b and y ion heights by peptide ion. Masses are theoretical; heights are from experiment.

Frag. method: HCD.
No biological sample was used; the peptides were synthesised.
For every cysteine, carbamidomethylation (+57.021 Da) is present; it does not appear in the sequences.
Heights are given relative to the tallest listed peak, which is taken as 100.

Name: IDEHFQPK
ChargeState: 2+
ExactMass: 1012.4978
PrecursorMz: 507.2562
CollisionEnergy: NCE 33
mz 900.4210 intens 44 <y7>
mz 785.3940 intens 22 <y6>
mz 770.3468 intens 18 <b6>
mz 656.3515 intens 31 <y5>
mz 642.2882 intens 18 <b5>
mz 519.2925 intens 46 <y4>
mz 495.2198 intens 17 <b4>
mz 450.7141 intens 69 <y7^2>
mz 393.2007 intens 24 <y6^2>
mz 385.6770 intens 1 <b6^2>
mz 372.2242 intens 15 <y3>
mz 358.1609 intens 2 <b3>
mz 328.6794 intens 48 <y5^2>
mz 244.1656 intens 100 <y2>
mz 229.1183 intens 29 <b2>
mz 147.1128 intens 21 <y1>

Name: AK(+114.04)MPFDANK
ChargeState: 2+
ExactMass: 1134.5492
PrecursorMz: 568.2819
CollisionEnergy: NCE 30
mz 822.3815 intens 95 <y7>
mz 804.3709 intens 7 <b6>
mz 691.3409 intens 100 <y6>
mz 594.2882 intens 6 <y5>
mz 532.7633 intens 9 <y8^2>
mz 447.2198 intens 7 <y4>
mz 445.2228 intens 33 <b3>
mz 332.1928 intens 12 <y3>
mz 314.1823 intens 21 <b2>
mz 261.1557 intens 8 <y2>
mz 147.1128 intens 23 <y1>

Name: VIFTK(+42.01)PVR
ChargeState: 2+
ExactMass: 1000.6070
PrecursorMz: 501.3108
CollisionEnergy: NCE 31
mz 902.5458 intens 5 <y7>
mz 789.4617 intens 100 <y6>
mz 642.3933 intens 30 <y5>
mz 541.3456 intens 15 <y4>
mz 395.2345 intens 16 <y6^2>
mz 371.2401 intens 18 <y3>
mz 360.2282 intens 1 <b3>
mz 321.7003 intens 5 <y5^2>
mz 271.1765 intens 2 <y4^2>
mz 213.1598 intens 19 <b2>
mz 175.1190 intens 3 <y1>